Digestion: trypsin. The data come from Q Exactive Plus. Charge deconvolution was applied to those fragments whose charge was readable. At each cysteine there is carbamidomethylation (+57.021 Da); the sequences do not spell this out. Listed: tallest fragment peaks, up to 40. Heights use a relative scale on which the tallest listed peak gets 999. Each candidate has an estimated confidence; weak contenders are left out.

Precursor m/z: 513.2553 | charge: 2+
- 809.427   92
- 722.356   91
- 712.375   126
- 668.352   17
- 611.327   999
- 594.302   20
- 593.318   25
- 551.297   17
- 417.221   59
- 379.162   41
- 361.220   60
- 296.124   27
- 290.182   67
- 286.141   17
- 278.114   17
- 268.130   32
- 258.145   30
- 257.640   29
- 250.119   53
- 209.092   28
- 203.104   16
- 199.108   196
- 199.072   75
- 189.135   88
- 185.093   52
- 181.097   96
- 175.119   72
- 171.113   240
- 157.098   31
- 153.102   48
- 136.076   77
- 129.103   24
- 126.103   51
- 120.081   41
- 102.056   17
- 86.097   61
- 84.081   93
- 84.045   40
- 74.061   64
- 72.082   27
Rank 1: (+42.01)-SSPTPPGGQR - secure, 99%
Modifications: acetylation on the N-terminus | Elemental formula: C42H68N14O16 | Calculated mass: 1024.4938 Da | Bonds covered: 6 of 9 | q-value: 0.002 | Neutral mass: 1024.496 Da | Residues whose order the peaks leave open: S1-S2, G7-Q9
Ion assignments:
- y1, 175.12
- y4, 417.22
- y5++, 257.64
- y6, 611.33
- y7, 712.38
- y8, 809.43
- y6-NH3, 594.30
- b2-H2O, 199.07
- b3-H2O, 296.12
- a1, 102.06
- a3, 286.14
- internal-SP-CO, 157.10
- internal-PT-CO, 171.11
- internal-PT-H2O, 181.10
- internal-SP, 185.09
- internal-PT, 199.11
- Imm-T, 74.06
- Imm-Q-NH3, 84.05